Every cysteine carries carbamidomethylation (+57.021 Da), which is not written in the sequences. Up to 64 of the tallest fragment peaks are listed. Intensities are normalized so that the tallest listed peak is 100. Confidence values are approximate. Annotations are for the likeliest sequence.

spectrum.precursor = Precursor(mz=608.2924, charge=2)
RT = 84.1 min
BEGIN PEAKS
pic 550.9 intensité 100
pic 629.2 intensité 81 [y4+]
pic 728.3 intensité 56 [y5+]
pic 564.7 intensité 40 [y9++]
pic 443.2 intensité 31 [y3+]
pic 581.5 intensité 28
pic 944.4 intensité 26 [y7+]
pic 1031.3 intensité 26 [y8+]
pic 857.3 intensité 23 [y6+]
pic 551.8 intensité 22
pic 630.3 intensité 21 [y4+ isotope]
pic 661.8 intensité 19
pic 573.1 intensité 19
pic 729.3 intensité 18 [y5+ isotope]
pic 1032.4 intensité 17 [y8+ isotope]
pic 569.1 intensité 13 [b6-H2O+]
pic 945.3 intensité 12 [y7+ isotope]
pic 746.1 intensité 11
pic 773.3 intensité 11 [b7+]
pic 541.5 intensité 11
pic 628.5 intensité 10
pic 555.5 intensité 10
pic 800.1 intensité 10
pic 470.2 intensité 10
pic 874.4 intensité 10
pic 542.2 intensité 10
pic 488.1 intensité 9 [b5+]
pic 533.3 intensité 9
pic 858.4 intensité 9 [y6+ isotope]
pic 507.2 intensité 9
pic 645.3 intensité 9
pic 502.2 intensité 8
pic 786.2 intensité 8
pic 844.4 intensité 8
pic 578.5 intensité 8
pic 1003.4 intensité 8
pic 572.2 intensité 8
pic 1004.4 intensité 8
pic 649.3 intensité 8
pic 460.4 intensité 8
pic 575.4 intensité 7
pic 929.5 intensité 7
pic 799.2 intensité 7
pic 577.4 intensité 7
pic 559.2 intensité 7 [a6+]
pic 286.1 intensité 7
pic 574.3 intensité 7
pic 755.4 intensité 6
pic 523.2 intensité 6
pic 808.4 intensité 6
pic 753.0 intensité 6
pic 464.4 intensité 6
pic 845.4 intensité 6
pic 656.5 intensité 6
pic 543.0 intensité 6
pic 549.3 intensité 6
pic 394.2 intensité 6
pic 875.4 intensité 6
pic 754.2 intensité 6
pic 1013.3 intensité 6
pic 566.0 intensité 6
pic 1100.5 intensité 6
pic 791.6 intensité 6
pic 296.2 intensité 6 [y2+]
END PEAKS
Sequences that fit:
  SPSSEVWFDR[Label:13C(6)] (confidence 99%)
Mods: a heavy SILAC label on R10
Calculated monoisotopic mass: 1214.5663 Da
Precursor mass error: +3.2 ppm
Matched intensity: 45%
Protein match: Serine/threonine-protein kinase mTOR (MTOR, P42345)
Precursor neutral mass: 1214.570 Da
Stretches of unproven order: D9-R10

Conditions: The specimen is from Homo sapiens. Conditions of this sample: strain: RPE-1; material: cell lysate; extract: GFP nanotrap immunoprecipitation; silac channels: GFP (light), GFP-SNX3 (medium), GFP-SNX12 (heavy). Proteins were subjected to digestion with trypsin. Instrument: LTQ Orbitrap Velos; fragmentation: CID. The fragment scans are low resolution (about ±0.5 m/z).